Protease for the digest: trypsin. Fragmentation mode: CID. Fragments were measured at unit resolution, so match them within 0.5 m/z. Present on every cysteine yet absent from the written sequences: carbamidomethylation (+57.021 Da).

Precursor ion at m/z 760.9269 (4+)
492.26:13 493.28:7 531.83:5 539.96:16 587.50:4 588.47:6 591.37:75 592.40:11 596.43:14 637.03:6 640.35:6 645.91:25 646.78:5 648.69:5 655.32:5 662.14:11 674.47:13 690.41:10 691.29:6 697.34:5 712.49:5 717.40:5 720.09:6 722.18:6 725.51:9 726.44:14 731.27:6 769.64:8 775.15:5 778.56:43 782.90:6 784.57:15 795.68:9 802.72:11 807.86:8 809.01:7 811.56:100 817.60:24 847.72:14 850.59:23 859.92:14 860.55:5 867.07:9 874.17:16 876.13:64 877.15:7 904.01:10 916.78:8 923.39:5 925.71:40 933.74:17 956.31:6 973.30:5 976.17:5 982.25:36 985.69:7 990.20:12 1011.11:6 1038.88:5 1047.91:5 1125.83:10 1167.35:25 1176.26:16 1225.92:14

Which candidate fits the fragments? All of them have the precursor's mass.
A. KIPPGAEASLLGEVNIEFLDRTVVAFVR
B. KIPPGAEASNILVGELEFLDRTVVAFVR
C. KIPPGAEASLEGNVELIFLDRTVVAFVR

B, namely KIPPGAEASNILVGELEFLDRTVVAFVR.

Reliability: 0.99
Annotated peaks:
m/z 492.26: y4
m/z 531.83: y9^2
m/z 539.96: b11^2
m/z 588.47: y10^2
m/z 591.37: y5
m/z 592.40: y5 13C
m/z 596.43: b12^2
m/z 645.91: b13^2
m/z 662.14: y11^2
m/z 674.47: b14^2
m/z 690.41: y6
m/z 726.44: y12^2
m/z 784.57: b22^3
m/z 795.68: b16^2
m/z 817.60: b23^3
m/z 847.72: y14^2
m/z 859.92: b17^2
m/z 867.07: y15-H2O^2
m/z 876.13: y15^2
m/z 925.71: y16^2
m/z 933.74: b18^2
m/z 982.25: y17^2
m/z 990.20: b19^2
m/z 1125.83: b21^2
m/z 1167.35: b22-H2O^2
m/z 1176.26: b22^2
m/z 1225.92: b23^2